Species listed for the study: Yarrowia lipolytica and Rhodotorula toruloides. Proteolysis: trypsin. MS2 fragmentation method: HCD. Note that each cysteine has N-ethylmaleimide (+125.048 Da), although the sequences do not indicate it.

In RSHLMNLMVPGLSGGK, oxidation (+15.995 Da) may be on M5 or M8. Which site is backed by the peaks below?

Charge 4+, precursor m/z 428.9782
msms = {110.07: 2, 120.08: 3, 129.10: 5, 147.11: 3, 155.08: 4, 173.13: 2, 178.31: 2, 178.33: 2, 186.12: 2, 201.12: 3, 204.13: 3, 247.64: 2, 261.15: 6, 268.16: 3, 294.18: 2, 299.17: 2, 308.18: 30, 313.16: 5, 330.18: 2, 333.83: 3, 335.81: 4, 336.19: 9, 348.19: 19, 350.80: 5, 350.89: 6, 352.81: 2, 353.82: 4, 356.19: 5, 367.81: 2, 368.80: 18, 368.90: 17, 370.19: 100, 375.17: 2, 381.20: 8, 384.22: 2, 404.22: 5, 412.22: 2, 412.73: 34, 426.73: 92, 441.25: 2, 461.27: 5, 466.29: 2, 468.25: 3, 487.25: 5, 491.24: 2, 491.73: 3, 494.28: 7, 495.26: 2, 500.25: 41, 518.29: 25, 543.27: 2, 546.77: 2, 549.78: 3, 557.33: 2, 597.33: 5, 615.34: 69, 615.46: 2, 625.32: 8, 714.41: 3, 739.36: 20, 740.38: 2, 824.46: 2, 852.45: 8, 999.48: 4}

Position of the modification: M8. Written out: RSHLMNLM[Oxidation]VPGLSGGK. M8 fits b6^2 at 370.19, b7^2 at 426.73 and b6 at 739.36; the alternative, M5, fails to.

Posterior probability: 99%
Interpreted peaks: {"y1 +K": 147.11, "y2 +G": 204.13, "y3 +G": 261.15, "y4 +S": 348.19, "y5 +L": 461.27, "y6 +G": 518.29, "y7 +P": 615.34, "y7^2": 308.18, "y8 +V": 714.41, "b3 +RSH": 381.20, "b4 +L": 494.28, "b4^2": 247.64, "b5 +M": 625.32, "b5^2": 313.16, "b6 +N": 739.36, "b6^2": 370.19, "b7 +L": 852.45, "b7^2": 426.73, "b8 +M[Oxidation]": 999.48, "b8^2": 500.25, "b8^3": 333.83, "b9^2 +V": 549.78, "y1-H2O": 129.10, "y2-H2O": 186.12, "y4-H2O": 330.18, "y7-H2O": 597.33, "y7-H2O^2": 299.17, "b8-H2O^2": 491.24, "b8-NH3^2": 491.73, "a4": 466.29, "a7": 824.46, "PG internal": 155.08, "LS-CO internal": 173.13, "LS internal": 201.12, "PGL internal": 268.16, "NLM[Oxidation] internal": 375.17, "PGLSG internal": 412.22, "immonium H": 110.07}